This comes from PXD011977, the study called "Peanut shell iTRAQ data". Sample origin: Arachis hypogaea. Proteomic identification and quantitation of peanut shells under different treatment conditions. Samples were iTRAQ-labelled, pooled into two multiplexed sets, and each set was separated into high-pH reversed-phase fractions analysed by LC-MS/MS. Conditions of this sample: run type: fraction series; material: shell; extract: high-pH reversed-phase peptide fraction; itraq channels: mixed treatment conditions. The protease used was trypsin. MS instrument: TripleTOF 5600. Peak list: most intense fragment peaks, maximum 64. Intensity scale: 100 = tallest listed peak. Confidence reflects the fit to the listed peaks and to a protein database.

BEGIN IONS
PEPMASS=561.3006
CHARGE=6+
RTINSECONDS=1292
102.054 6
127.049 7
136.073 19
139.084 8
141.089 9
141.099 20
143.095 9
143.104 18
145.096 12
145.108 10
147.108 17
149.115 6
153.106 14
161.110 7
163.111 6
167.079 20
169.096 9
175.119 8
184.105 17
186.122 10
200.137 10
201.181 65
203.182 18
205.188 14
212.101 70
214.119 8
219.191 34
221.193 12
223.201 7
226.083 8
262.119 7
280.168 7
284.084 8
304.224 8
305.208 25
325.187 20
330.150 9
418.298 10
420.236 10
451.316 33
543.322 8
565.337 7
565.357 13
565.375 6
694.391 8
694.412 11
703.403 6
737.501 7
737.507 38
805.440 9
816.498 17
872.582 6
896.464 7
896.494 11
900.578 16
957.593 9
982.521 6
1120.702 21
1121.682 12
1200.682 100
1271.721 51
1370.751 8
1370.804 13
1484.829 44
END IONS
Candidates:
#1 [+304.2054]-K[+304.2054]YGQDAVNVGDEGGFAPNIQENK[+304.2054] (confident)
Bonds covered: 11 of 22
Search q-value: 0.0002
Neutral mass: 3361.760 Da
Order not fixed by the main ion series: V9-Q20
Matched peaks:
E immonium: 102.054
int GGF: 262.119
int PNI: 325.187
y1+: 451.316
b4++: 543.322
y2+: 565.357
y3+: 694.412
b1+: 737.507
y4-NH3+: 805.440
a2+: 872.582
b2+: 900.578
b3+: 957.593
b5+: 1200.682
b6+: 1271.721
b7+: 1370.804
b8+: 1484.829